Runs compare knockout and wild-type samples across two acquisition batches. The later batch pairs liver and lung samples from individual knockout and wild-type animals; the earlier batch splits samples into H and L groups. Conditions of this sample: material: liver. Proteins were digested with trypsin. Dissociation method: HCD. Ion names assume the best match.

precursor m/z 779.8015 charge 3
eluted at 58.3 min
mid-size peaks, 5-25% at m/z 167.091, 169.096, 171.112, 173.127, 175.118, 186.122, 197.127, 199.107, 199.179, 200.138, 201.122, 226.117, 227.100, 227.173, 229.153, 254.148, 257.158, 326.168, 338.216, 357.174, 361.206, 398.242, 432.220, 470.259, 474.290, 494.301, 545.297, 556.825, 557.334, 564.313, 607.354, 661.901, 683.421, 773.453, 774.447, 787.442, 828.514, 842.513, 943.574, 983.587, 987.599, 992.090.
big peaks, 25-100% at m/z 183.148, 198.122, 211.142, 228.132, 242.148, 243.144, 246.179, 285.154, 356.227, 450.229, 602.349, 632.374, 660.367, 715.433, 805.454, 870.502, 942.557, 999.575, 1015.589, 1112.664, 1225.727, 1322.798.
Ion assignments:
* 246.179 = y2 +VK
* 361.206 = y3 +D
* 474.290 = y4 +I
* 602.349 = y5 +Q
* 715.433 = y6 +L
* 828.514 = y7 +I
* 942.557 = y8 +N
* 999.575 = y9 +G
* 1322.798 = y12 +PII
* 661.901 = y12^2
* 243.144 = b2 +[+57.0215]-GK
* 356.227 = b3 +L
* 607.354 = b6 +PPG
* 805.454 = b8 +PT
* 1015.589 = b10 +PL
* 556.825 = b11^2 +P
* 1225.727 = b12 +I
* 229.153 = y2-NH3
* 226.117 = b2-NH3
* 338.216 = b3-H2O
* 787.442 = b8-H2O
* 987.599 = a10
* 171.112 = int IG
* 183.148 = int LP-CO
* 199.107 = int PT
* 199.179 = int II-CO
* 200.138 = int NI-CO
* 211.142 = int LP
* 227.173 = int II
* 228.132 = int NI
* 242.148 = int LQ
* 285.154 = int IGN
* 357.174 = int QID
* 470.259 = int LQID
Leading candidate: [+57.0215]-GKLPPGPTPLPIIGNILQIDVK - 0.55; or [+57.0215]-GKLPPGPTPLPILGNILQLDVK - 0.20
I/L variants: identical fragment masses.
Neutral mass: 2336.383 Da